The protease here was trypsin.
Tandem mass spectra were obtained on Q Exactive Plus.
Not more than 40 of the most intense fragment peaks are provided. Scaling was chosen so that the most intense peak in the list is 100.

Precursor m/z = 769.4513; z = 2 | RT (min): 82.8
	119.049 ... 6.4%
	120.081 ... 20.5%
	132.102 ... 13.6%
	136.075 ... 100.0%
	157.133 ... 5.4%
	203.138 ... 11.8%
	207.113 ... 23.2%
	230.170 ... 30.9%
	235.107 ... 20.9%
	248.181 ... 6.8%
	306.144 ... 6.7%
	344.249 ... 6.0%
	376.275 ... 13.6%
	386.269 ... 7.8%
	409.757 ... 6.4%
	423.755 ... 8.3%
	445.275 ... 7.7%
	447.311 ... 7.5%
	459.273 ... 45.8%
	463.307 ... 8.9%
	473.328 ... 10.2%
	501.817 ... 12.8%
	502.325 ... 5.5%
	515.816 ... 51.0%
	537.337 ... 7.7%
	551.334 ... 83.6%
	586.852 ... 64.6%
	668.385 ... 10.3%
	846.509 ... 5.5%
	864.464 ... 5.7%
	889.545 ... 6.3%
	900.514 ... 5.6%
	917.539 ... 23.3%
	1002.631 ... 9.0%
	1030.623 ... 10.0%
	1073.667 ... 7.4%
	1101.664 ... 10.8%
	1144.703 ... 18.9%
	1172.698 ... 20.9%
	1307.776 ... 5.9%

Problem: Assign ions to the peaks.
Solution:
  132.102 y1
  136.075 imm. Y
  203.138 y2
  207.113 internal AY-CO
  230.170 tag ion
  235.107 internal AY
  306.144 internal AAY
  386.269 b1
  459.273 b6 2+
  515.816 b7 2+
  551.334 b8 2+
  586.852 b9 2+
  668.385 b10 2+
  846.509 b5
  889.545 a6
  900.514 b6-NH3
  917.539 b6
  1002.631 a7
  1030.623 b7
  1073.667 a8
  1101.664 b8
  1144.703 a9
  1172.698 b9

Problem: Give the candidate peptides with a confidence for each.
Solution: [TMT6plex]-RPYTVAIAAYAL
P(correct): 99%

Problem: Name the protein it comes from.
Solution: Complement C3 (C3, Q2UVX4), residues 1184 to 1195; number of other genes with the same peptide: 1.

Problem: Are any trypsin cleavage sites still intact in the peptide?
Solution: No.